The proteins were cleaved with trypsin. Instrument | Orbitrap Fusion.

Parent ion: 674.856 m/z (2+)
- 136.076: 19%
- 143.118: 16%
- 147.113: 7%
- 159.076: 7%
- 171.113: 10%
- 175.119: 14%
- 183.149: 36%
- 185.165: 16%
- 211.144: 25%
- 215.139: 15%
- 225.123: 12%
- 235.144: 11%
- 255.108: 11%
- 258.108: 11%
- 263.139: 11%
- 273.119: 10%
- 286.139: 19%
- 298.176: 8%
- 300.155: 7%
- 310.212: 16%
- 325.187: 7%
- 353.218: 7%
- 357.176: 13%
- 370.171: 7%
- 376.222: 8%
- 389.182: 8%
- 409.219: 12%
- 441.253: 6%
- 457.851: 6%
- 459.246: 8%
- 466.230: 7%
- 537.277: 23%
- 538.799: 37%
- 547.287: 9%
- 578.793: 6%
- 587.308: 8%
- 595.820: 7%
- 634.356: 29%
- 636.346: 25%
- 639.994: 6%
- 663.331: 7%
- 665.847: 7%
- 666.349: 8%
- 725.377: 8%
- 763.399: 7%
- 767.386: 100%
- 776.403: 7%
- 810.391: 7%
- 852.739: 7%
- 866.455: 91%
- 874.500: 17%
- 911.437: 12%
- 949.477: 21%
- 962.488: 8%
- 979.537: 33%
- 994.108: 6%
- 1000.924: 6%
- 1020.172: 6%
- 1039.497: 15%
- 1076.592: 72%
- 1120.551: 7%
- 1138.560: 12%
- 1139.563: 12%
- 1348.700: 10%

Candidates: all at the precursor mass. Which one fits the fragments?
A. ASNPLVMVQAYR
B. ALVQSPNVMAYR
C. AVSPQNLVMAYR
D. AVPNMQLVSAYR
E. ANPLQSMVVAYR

The answer is ASNPLVMVQAYR, option A. Matched b and y ions: 13 for A, 2 for B, 4 for C, 3 for D and 2 for E.

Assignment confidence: 0.99
Assignments: {"imm. Y": 136.08, "b2": 159.08, "y1": 175.12, "internal PL-CO": 183.15, "internal PL": 211.14, "b3-H2O": 255.11, "b3": 273.12, "internal PLV": 310.21, "internal NPL": 325.19, "b4": 370.17, "y3": 409.22, "internal PLVM": 441.25, "b5-NH3": 466.23, "y4": 537.28, "y9(2+)": 538.80, "y10-NH3(2+)": 587.31, "y10(2+)": 595.82, "y5": 636.35, "precursor-H2O(2+)": 665.85, "precursor-H2O(2+) 13C": 666.35, "y6": 767.39, "y7": 866.46, "y8": 979.54, "y9": 1076.59}
Probably co-isolated: VADALTTPIVQTSTYHFR (3+), giving b2 171.11, b3 286.14, b4 357.18, y3 459.25, y6 810.39, y7 911.44, y8 1039.50, y9 1138.56, y11 1348.70